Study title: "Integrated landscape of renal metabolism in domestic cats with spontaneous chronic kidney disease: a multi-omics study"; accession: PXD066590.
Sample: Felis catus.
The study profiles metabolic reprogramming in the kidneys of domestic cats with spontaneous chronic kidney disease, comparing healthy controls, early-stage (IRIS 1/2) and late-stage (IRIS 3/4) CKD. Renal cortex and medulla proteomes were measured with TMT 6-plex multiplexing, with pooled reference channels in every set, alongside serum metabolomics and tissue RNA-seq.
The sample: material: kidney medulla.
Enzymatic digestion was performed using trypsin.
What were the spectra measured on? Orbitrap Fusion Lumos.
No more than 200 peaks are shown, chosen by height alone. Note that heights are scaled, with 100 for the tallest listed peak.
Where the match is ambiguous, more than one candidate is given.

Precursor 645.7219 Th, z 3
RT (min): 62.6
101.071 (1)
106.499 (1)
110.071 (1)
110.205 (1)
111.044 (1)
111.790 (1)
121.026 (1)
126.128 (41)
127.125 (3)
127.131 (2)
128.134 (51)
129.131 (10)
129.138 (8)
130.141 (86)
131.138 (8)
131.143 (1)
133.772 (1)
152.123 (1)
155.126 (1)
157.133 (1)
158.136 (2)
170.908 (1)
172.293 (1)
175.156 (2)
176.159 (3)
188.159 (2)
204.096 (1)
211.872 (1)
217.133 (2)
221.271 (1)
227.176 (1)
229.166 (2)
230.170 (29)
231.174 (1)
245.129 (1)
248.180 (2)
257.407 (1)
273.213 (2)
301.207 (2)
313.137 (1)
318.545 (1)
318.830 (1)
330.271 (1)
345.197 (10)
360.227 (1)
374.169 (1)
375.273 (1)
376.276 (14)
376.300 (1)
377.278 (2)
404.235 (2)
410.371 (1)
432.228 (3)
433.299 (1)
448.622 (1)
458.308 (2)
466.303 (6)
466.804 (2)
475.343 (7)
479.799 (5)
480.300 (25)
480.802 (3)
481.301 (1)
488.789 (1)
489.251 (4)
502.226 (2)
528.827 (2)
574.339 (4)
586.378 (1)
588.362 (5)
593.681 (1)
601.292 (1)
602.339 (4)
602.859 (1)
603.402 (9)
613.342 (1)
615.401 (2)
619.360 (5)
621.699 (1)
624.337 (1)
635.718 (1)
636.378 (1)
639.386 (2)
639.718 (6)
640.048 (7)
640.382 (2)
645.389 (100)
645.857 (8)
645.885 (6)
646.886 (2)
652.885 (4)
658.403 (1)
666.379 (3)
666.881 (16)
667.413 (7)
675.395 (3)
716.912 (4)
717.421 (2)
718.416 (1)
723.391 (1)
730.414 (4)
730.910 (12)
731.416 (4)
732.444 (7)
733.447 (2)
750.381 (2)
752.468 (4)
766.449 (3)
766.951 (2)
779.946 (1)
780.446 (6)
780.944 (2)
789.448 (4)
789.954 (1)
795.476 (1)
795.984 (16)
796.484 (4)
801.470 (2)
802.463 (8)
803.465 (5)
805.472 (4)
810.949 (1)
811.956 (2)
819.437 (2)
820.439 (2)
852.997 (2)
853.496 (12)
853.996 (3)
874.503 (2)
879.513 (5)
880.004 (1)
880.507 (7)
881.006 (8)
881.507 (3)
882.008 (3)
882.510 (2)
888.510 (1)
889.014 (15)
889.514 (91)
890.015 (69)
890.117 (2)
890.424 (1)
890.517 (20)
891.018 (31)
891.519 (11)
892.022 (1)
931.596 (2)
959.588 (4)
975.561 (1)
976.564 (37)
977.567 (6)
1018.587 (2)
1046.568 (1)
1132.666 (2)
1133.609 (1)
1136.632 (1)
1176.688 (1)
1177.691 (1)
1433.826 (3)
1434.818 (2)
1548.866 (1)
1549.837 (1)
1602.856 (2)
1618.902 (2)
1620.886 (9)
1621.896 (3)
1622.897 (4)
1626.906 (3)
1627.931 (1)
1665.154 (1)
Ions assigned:
376.276	y1 +K[TMT6plex]
475.343	y2 +V
603.402	y3 +Q
732.444	y4 +E
879.513	y5 +F
976.564	y6 +P
488.789	y6++
667.413	y7++ +K[TMT6plex]
752.468	y9++ +GL
795.984	y10++ +S
345.197	b1 +[TMT6plex]-D
432.228	b2 +S
489.251	b3 +G
602.339	b4 +L
959.588	b5 +K[TMT6plex]
480.300	b5++
528.827	b6++ +P
666.881	b8++ +FE
730.910	b9++ +Q
780.446	b10++ +V
586.378	y3-NH3
404.235	a2
574.339	a4
931.596	a5
639.718	p-H2O+++
374.169	internal PFE
502.226	internal PFEQ
615.401	internal SGLK[TMT6plex]
101.071	immonium Q
230.170	tag ion
126.128	reporter ion
127.125	reporter ion
127.131	reporter ion
128.134	reporter ion
129.131	reporter ion
129.138	reporter ion
130.141	reporter ion
131.138	reporter ion
131.143	reporter ion
231.174	tag ion iso1
377.278	y1 iso1
480.802	b5++ iso1
481.301	b5++ iso2
640.048	p-H2O+++ iso1
640.382	p-H2O+++ iso2
731.416	b9++ iso1
733.447	y4 iso1
780.944	b10++ iso1
796.484	y10++ iso1
977.567	y6 iso1
Interpretation: [TMT6plex]-DSGLK[TMT6plex]PFEQVK[TMT6plex]
Estimated probability: 99%
Monoisotopic mass: 1934.1445 Da | Error: -0.3 ppm | Matched intensity: 45% | Cleavages seen: 10 of 10 | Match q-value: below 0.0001 | From protein: Long-chain-fatty-acid--CoA ligase (ACSL1, A0ABI7X0R7) | Residues: 670-680 | Precursor neutral mass: 1934.144 Da